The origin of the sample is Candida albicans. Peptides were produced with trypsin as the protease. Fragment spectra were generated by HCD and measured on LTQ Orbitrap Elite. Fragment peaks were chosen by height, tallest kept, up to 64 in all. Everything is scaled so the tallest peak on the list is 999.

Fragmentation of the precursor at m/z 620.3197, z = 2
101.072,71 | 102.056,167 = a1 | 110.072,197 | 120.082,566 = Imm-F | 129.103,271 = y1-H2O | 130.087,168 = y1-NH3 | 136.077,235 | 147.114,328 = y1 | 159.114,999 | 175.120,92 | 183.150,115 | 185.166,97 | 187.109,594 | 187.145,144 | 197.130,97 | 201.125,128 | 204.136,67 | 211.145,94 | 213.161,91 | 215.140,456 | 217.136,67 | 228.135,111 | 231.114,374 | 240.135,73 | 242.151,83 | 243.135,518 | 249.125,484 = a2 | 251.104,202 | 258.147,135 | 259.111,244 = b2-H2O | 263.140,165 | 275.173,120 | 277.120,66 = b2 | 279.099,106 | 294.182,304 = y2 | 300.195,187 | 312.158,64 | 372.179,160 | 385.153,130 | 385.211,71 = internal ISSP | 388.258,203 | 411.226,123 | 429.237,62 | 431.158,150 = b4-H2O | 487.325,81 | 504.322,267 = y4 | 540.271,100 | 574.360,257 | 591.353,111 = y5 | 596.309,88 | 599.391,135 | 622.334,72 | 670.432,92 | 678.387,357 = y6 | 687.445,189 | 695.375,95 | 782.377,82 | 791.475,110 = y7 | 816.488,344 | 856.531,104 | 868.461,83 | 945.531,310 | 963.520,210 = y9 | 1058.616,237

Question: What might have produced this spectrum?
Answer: EFGDISSPIFK
Confidence: 99%